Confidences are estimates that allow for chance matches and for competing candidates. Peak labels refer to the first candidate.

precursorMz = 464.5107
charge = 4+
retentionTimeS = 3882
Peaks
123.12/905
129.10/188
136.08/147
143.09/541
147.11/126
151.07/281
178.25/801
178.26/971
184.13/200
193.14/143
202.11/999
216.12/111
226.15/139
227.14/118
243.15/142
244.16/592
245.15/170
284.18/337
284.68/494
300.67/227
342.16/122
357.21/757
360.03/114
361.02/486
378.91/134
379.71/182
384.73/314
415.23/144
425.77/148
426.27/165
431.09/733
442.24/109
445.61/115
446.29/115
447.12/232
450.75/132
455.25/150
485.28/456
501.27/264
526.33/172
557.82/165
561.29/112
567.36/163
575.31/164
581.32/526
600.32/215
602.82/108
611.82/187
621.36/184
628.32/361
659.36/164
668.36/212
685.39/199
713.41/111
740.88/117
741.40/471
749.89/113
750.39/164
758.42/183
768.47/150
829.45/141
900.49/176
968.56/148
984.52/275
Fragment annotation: y1 +K = 147.11, y2 +P = 244.16, y5 +TLY = 621.36, y6 +H = 758.42, y6++ = 379.71, y7 +A = 829.45, y7++ = 415.23, y8 +A = 900.49, y8++ = 450.75, y9++ +T = 501.27, y10++ +L = 557.82, y15+++ = 581.32, b4 = 442.24, b5 +W = 628.32, b6 +I = 741.40, b12++ = 668.36, y1-H2O = 129.10, y2-H2O = 226.15, y2-NH3 = 227.14, b12-H2O++ = 659.36, a5 = 600.32, a6 = 713.41, imm. Y = 136.08
Proposed peptide: LGDRWILTAAHTLYPK
Estimated confidence: leaning
Other possibilities: LGDRWILTAAHTIYPK - doubtful
Precursor neutral mass: 1854.014 Da

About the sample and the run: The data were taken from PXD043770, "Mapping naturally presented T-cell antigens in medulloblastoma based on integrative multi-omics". The biological source of the sample is Homo sapiens. Recorded for this sample: material: brain tumor tissue; clinical group: medulloblastoma; extract: HLA class II immunoprecipitation (Tü39 and L243). Protease treatment was omitted before the peptides were measured. For these measurements the instrument was Orbitrap Fusion Lumos and fragmentation was done by HCD.